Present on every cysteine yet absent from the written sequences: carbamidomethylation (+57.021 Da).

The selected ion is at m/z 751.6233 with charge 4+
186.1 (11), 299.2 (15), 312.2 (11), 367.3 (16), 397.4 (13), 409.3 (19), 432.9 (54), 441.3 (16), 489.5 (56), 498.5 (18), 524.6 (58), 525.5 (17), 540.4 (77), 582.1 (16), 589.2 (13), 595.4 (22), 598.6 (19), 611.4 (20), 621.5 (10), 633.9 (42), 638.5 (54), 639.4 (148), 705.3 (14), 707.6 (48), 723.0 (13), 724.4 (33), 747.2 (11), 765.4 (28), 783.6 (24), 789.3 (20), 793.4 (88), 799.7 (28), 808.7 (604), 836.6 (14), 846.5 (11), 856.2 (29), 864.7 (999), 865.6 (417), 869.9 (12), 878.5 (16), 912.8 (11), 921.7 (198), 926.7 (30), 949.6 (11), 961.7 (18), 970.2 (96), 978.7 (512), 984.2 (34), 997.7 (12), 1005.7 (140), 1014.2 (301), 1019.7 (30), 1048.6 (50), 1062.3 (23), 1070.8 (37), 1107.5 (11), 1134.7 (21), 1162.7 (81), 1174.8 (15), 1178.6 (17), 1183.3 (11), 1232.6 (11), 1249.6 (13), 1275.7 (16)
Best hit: VPVDEVPGAIANLIDSFAAERDEGESFR (0.98)
Modified residues: none
Formula: C131H203N35O46
Monoisotopic mass: 3002.4621 Da
Precursor mass error: +0.6 ppm
Backbone bonds with an ion: 12 of 27
Measured neutral mass: 3002.464 Da
Residues the ladder does not order: V1-E5, P7-G8, D15-F17, A18-D22, G24-R28
Assignments: 595.4 = y5+; 724.4 = y6+; 633.9 = y11++; 808.7 = y14++; 864.7 = y15++; 921.7 = y16++; 978.7 = y17++; 1014.2 = y18++; 1070.8 = y19++; 540.4 = b5+; 639.4 = b6+; 793.4 = b8+; 1048.6 = b11+; 1162.7 = b12+; 638.5 = b13++; 970.2 = y17-NH3++; 765.4 = a8+

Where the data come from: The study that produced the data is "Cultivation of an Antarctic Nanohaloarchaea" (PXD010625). The sample: run type: fraction series; organism: Candidatus Nanohaloarchaeum antarcticus with Halorubrum lacusprofundi (enrichment co-culture); material: cells (whole cell protein extract); extract: SDS-PAGE gel slice, in-gel trypsin digest; fraction: gel slice 52-95 kDa. The peptides result from digestion with trypsin. Spectrometer: Orbitrap Fusion Lumos. The fragment scans are low resolution (about ±0.5 m/z).